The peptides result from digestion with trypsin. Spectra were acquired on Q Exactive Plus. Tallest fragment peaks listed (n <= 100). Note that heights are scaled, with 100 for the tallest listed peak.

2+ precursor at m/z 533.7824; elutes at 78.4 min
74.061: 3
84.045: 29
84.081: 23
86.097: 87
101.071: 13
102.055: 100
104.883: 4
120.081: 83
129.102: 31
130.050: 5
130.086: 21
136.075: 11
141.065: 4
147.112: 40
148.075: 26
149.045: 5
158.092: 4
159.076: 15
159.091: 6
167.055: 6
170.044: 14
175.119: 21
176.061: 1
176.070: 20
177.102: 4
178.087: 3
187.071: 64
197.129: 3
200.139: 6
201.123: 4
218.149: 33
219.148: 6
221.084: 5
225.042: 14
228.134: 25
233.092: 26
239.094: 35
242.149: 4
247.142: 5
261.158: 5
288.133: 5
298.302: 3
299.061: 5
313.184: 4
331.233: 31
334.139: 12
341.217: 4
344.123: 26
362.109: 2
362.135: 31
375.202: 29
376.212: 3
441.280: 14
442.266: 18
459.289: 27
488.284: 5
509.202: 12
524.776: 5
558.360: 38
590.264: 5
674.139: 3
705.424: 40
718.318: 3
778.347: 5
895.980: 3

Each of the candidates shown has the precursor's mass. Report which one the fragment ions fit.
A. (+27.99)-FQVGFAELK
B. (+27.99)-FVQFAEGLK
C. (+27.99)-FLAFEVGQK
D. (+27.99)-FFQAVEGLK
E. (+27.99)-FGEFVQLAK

E fits best.

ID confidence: 0.90
Peaks accounted for: y1 = 147.112; y2 = 218.149; y3 = 331.233; y4 = 459.289; y5 = 558.360; y6 = 705.424; b1 = 176.070; b2 = 233.092; b3 = 362.135; b4 = 509.202; y1-H2O = 129.102; y1-NH3 = 130.086; y2-H2O = 200.139; y2-NH3 = 201.123; y4-H2O = 441.280; y4-NH3 = 442.266; b3-H2O = 344.123; b5-H2O = 590.264; b6-H2O = 718.318; a1 = 148.075; a3 = 334.139; p-H2O++ = 524.776; internal GE-CO = 159.076; internal GE = 187.071; internal FV-CO = 219.148; internal VQ = 228.134; internal QL = 242.149; internal FV = 247.142; internal QLA = 313.184; internal VQL = 341.217; internal FVQ = 375.202; internal FVQL = 488.284; E-H2O immonium = 84.045; K-NH3 immonium = 84.081; L/I immonium = 86.097; Q immonium = 101.071; E immonium = 102.055; F immonium = 120.081